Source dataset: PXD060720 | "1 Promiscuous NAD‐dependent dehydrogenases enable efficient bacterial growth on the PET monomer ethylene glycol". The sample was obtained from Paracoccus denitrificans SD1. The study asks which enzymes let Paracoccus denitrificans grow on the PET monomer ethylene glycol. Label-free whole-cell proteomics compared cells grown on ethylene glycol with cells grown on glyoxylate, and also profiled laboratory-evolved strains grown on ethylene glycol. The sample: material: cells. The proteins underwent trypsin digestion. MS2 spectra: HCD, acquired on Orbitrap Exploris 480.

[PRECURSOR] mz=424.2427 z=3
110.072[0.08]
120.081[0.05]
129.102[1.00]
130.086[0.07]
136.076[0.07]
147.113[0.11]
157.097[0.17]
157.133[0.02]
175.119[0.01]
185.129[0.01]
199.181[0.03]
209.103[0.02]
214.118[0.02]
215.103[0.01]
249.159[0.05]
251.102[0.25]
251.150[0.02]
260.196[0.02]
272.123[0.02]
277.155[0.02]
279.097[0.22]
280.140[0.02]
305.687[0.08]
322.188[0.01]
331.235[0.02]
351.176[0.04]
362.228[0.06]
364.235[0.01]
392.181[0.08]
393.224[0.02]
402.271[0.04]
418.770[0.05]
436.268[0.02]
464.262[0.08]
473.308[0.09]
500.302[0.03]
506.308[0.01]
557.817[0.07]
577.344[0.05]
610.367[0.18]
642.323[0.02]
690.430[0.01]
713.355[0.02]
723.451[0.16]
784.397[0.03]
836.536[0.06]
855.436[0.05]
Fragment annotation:
y_1+ +K	147.113
y_2+ +L	260.196
y_3+ +A	331.235
y_4+ +A	402.271
y_5+ +A	473.308
y_6+ +H	610.367
y_6++	305.687
y_7+ +I	723.451
y_7++	362.228
y_8+ +I	836.536
y_8++	418.770
y_9++ +Y	500.302
y_10++ +D	557.817
b_2+ +GV	157.097
b_3+ +D	272.123
y_1-NH3+	130.086
a_2+	129.102
internal AL-CO	157.133
internal AL	185.129
internal HA	209.103
internal AAA	214.118
internal VD	215.103
internal YI-CO	249.159
internal DY-CO	251.102
internal IH	251.150
internal YI	277.155
internal DY	279.097
internal HAA	280.140
internal IHA	322.188
internal HAAA	351.176
internal IIH	364.235
internal DYI	392.181
internal IHAA	393.224
imm. H	110.072
imm. Y	136.076
Possible sequences:
#1 GVDYIIHAAALK: confident
Calculated mass: 1269.7081 Da
Precursor error: -1.5 ppm
Cleavages seen: 10 of 11
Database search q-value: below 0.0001
Protein: Polysaccharide biosynthesis protein CapD (Pden_0093, A1AY66)
Location: 74-85
Protein's organism: Paracoccus denitrificans
Measured neutral mass: 1269.706 Da
Order not shown by the fragments: G1-V2